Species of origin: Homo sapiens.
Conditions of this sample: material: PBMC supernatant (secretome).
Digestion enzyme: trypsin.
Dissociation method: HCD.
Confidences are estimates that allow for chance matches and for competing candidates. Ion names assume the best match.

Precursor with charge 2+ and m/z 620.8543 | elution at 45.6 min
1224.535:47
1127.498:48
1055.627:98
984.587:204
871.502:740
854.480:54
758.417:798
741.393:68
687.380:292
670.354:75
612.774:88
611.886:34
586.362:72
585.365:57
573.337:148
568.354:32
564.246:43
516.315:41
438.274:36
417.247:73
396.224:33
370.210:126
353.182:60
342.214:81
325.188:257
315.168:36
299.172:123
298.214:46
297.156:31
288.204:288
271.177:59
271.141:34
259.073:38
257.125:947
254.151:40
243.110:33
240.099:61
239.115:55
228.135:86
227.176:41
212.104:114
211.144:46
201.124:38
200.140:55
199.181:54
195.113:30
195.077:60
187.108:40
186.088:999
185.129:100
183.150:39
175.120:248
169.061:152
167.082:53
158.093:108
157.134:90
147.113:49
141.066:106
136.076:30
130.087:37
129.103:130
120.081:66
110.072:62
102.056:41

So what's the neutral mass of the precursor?
1239.694 Da; that is (m/z − 1.00728) times 2.

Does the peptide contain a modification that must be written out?
Modifications to report: none.

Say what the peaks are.
y1 = 175.120; y2 = 288.204; y3 = 417.247; y4 = 516.315; y5 = 573.337; y6 = 687.380; y7 = 758.417; y8 = 871.502; y9 = 984.587; y10 = 1055.627; b2 = 186.088; b3 = 257.125; b4 = 370.210; y2-NH3 = 271.177; y6-NH3 = 670.354; y7-NH3 = 741.393; y8-NH3 = 854.480; b2-NH3 = 169.061; b3-H2O = 239.115; b3-NH3 = 240.099; b4-NH3 = 353.182; a2 = 158.093; a4 = 342.214; internal AL-CO = 157.134; internal AL = 185.129; internal LL-CO = 199.181; internal LL = 227.176; internal ANG = 243.110; internal NGV = 271.141; internal ALL = 298.214; internal NAL = 299.172; Imm-E = 102.056

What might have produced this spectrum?
ANALLANGVELR
Conf.: 0.99